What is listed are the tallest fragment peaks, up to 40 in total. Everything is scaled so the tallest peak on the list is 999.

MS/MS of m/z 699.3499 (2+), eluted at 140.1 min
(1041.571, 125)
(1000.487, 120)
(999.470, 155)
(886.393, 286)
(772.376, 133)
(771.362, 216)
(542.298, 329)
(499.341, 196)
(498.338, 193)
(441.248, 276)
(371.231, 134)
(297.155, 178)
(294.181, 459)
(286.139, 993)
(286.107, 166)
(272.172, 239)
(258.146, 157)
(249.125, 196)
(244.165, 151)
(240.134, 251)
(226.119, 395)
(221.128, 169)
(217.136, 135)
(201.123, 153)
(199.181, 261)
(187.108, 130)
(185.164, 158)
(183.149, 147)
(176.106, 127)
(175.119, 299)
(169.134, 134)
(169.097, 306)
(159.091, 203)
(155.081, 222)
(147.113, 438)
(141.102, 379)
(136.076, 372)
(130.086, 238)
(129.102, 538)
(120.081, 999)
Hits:
1) GDILIDGGN(+0.98)TFFK	95%
PTMs: deamidation on N9 | Theoretical neutral mass: 1396.6874 Da | Mass error: -1.6 ppm | Cleavages seen: 8 of 12 | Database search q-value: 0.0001 | Observed mass: 1396.685 Da | Order not shown by the fragments: G1-I3, G7-N9
Assignments: 120.081 (F immonium) | 129.102 (y1-18) | 130.086 (y1-17) | 147.113 (y1) | 221.128 (internal TF-28) | 249.125 (internal TF) | 258.146 (a3) | 286.139 (b3) | 294.181 (y2) | 441.248 (y3) | 542.298 (y4) | 771.362 (y7) | 886.393 (y8) | 999.470 (y9)

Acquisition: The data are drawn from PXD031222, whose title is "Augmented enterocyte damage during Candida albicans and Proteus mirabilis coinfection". Species in the dataset: Candida albicans and Proteus mirabilis HI4320. Proteins were cut into peptides with trypsin. The experiment used Q Exactive HF as its mass spectrometer.